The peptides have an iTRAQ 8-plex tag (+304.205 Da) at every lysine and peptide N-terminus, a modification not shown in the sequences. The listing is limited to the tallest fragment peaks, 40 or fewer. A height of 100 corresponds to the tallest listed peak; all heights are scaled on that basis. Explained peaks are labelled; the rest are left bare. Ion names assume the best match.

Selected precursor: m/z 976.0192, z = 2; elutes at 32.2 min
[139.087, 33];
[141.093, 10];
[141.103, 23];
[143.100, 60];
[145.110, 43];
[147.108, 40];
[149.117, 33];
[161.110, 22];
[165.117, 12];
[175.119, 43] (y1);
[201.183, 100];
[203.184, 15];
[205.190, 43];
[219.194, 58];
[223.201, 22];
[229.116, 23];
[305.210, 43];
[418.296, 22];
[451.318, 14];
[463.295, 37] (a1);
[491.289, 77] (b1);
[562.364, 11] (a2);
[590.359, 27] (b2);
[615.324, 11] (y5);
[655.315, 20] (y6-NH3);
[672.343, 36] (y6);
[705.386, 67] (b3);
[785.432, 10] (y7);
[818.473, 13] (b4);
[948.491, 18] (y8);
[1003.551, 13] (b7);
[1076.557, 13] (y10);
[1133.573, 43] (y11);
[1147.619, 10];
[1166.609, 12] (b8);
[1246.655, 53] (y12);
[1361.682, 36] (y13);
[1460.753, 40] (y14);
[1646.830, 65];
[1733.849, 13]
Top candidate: WVDLGGAYIGPTQNR (99%)
Modifications: only the fixed ones | Elemental formula: C81[13C]7H135N24[15N]O25 | Intensity explained: 45% | Source protein: Amine oxidase (A0A3Q1EY66) | Residues: 56-70 | Measured neutral mass: 1950.024 Da

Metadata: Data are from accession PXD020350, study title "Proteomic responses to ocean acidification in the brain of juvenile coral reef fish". The specimen is from Acanthochromis polyacanthus. Sample conditions: material: whole brain; time: juvenile, 5 weeks old; extract: protein, tryptic peptides, SCX fractionated; mixed channels: control and elevated CO2 (short-term, long-term, inter-generational) for sensitive and tolerant parental phenotypes. Proteolytic enzyme: trypsin. Source instrument: Q Exactive HF.